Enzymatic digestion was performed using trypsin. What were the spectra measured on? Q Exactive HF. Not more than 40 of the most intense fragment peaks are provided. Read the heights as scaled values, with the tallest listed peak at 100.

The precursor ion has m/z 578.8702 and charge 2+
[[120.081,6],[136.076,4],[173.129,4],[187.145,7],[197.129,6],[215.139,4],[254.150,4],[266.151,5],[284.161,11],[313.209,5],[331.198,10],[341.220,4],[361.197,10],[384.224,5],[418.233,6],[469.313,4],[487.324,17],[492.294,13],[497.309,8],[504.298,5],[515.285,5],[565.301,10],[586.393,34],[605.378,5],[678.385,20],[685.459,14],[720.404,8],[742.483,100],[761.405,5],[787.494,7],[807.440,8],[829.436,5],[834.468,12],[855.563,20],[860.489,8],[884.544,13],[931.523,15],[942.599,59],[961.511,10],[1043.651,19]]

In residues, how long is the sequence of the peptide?
12 residues long.

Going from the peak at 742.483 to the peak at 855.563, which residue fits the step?
The gap equals 113.080 and corresponds to leucine or isoleucine (L/I), which has a residue mass of 113.084.

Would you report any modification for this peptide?
No.

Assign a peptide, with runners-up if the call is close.
LTSLGVVGALVK
Est. probability: 99%

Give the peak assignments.
187.145 → a2+
197.129 → b2-H2O+
215.139 → b2+
284.161 → b3-H2O+
341.220 → internal-VGAL
487.324 → y5+
586.393 → y6+
685.459 → y7+
742.483 → y8+
855.563 → y9+
942.599 → y10+
1043.651 → y11+

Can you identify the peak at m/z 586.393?
Ion: y6+. m/z: 586.393. Corresponds to the last 6 residues (VGALVK), charge 1+.

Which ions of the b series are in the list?
b2.

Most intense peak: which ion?
At m/z 742.483 the ion is y8+, which denotes the last 8 residues (GVVGALVK), charge 1+.

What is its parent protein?
Cell differentiation protein Rcd1, putative (BN1205_075470, B9PKY6, Toxoplasma gondii), residues 197 to 208.